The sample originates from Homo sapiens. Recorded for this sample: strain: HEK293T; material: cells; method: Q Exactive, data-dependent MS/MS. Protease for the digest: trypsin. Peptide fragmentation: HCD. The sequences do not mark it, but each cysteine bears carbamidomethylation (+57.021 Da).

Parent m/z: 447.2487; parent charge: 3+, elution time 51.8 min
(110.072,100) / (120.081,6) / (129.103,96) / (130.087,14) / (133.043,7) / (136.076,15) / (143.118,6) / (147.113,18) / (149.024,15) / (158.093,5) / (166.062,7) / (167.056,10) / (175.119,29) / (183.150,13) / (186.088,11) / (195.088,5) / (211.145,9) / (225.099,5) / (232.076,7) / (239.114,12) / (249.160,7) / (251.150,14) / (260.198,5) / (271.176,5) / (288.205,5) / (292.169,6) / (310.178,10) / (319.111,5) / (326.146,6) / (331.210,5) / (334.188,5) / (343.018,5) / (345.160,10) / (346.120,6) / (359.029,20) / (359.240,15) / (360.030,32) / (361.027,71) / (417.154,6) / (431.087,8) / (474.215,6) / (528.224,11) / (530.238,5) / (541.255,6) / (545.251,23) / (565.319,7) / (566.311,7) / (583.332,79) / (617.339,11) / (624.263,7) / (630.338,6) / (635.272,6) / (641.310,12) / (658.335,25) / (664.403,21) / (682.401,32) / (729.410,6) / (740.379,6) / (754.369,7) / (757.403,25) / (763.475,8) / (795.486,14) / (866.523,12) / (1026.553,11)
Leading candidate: KGQCALVHSALR (high, 99%)
Modified residues: only the fixed ones
Theoretical neutral mass: 1338.7190 Da
Matched intensity: 51%
Protein match: Protein TANC1 (TANC1, Q9C0D5)
Location: 1000-1011
Taxon: Homo sapiens
Observed mass: 1338.724 Da
Assignments: {"immonium H": 110.072, "immonium C(cam)": 133.043, "y1-NH3": 158.093, "y1": 175.119, "GQ internal": 186.088, "HS internal": 225.099, "CA internal": 232.076, "y2-NH3": 271.176, "y2": 288.205, "y5 2+": 292.169, "CAL internal": 345.160, "GQC internal": 346.120, "y3": 359.240, "GQCA internal": 417.154, "b4": 474.215, "b5-NH3": 528.224, "b5": 545.251, "y5-H2O": 565.319, "y5-NH3": 566.311, "y5": 583.332, "a6": 630.338, "b6-NH3": 641.310, "b6": 658.335, "y6": 682.401, "a7": 729.410, "b7-NH3": 740.379, "b7": 757.403, "y7": 795.486, "y8": 866.523, "y9": 1026.553}